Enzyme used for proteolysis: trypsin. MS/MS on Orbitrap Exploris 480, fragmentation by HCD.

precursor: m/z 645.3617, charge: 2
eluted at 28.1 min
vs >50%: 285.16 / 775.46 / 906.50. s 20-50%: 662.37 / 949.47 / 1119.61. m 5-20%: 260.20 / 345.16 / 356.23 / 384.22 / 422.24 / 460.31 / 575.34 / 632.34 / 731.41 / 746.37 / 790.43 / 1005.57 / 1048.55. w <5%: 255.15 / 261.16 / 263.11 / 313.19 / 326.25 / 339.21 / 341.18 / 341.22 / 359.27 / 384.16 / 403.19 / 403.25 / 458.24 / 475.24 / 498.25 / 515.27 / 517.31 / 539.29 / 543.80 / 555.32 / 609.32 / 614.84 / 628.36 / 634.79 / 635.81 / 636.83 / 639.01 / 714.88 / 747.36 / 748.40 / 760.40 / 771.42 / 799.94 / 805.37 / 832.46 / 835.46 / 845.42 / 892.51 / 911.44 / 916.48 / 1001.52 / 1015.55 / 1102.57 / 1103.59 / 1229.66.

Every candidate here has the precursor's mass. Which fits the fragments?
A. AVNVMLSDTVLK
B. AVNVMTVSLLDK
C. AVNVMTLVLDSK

A (AVNVMLSDTVLK). Ion matches (b and y): 13 for A, 8 for B and 7 for C.

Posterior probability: 99%
Identified fragments: 260.20 y2+, 285.16 b3+, 313.19 int. VNV, 345.16 int. NVM, 356.23 a4+, 359.27 y3+, 384.22 b4+, 403.19 int. SDTV, 458.24 int. NVML, 460.31 y4+, 515.27 b5+, 575.34 y5+, 628.36 b6+, 662.37 y6+, 775.46 y7+, 906.50 y8+, 1005.57 y9+, 1102.57 y10-NH3+, 1119.61 y10+